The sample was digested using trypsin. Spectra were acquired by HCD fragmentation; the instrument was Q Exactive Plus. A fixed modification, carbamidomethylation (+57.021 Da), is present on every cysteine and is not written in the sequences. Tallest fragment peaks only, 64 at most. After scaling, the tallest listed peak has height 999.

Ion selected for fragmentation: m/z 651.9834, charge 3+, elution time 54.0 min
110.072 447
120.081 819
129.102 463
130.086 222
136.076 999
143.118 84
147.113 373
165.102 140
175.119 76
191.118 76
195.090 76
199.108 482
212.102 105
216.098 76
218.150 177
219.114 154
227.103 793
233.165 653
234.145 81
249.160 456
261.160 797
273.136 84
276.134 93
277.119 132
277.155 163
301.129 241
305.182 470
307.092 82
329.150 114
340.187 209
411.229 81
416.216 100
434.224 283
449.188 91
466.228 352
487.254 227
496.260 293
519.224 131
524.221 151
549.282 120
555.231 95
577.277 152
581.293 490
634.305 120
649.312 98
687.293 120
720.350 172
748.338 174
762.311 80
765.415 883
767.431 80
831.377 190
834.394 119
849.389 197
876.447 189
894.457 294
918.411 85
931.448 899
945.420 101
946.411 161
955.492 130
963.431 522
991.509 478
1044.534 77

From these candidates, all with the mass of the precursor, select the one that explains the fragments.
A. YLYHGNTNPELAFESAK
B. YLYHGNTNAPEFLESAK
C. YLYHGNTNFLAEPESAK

Best fit: A
Matching b and y ions: 15 for A, 12 for B and 12 for C.

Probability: 99%
Peak labels: imm Y = 136.076, y_7+ = 765.415, imm F = 120.081, internal PE = 227.103, b_8+ = 963.431, y_5+ = 581.293, internal PE-CO = 199.108, y_9+ = 991.509, y_3+ = 305.182, y_1-H2O+ = 129.102, a_2+ = 249.160, imm H = 110.072, y_1+ = 147.113, y_8+ = 894.457, y_9++ = 496.260, y_4+ = 434.224, internal YH = 301.129, y_9-H2O++ = 487.254, y_1-NH3+ = 130.086, internal PEL = 340.187, b_7+ = 849.389, b_7-H2O+ = 831.377, y_8-H2O+ = 876.447, y_2+ = 218.150, b_6+ = 748.338, b_2+ = 277.155, b_8-NH3+ = 946.411, internal AF = 219.114, b_4+ = 577.277, internal FE = 277.119, b_5+ = 634.305, a_4+ = 549.282, internal NP = 212.102, b_8-H2O+ = 945.420, y_4-H2O+ = 416.216, internal YH-CO = 273.136, internal NT = 216.098, internal AF-CO = 191.118
Another precursor seems to contribute: FLIPNASQAESK/2 at m/z 652.85, with y_2+ = 234.145, b_2+ = 261.160, y_6+ = 649.312, y_7+ = 720.350, y_8+ = 834.394, y_9+ = 931.448, y_10+ = 1044.534